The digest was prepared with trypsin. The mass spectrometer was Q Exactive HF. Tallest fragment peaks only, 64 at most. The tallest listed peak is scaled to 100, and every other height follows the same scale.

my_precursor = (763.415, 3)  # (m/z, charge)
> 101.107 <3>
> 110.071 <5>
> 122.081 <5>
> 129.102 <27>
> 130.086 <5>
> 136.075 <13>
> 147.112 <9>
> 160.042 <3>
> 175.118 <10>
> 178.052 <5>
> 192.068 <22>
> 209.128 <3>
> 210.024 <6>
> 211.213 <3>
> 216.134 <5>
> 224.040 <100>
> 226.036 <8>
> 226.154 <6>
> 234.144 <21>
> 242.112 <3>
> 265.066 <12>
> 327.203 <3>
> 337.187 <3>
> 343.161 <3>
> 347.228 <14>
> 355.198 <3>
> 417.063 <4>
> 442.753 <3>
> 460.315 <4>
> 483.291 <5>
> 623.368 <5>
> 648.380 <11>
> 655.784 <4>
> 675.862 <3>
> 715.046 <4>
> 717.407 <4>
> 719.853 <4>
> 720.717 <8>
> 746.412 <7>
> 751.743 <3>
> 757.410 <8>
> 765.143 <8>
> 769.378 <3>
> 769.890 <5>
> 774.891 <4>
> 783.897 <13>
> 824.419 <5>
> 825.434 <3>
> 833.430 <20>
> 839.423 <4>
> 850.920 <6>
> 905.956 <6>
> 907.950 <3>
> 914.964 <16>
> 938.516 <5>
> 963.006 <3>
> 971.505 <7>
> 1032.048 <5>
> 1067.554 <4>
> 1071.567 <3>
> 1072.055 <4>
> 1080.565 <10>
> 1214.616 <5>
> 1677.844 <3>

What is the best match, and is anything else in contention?
KPGSIKPHTQFESEVYILSK
Match confidence: 0.99

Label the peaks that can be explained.
101.107: a1, 110.071: H immonium, 129.102: y1-H2O, 130.086: y1-NH3, 136.075: Y immonium, 147.112: y1, 209.128: b2-NH3, 216.134: y2-H2O, 226.154: b2, 234.144: y2, 242.112: int(PGS), 347.228: y3, 355.198: int(PGSI), 460.315: y4, 483.291: b5, 623.368: y5, 675.862: b12^2, 720.717: y19^3, 757.410: p-H2O^3, 774.891: b14-H2O^2, 783.897: b14^2, 824.419: b15-H2O^2, 833.430: b15^2, 839.423: y14^2, 905.956: b16-H2O^2, 914.964: b16^2, 938.516: y8, 971.505: b17^2, 1032.048: y18^2, 1067.554: y9, 1071.567: b19^2, 1072.055: y19-NH3^2, 1080.565: y19^2, 1214.616: y10, 1677.844: y14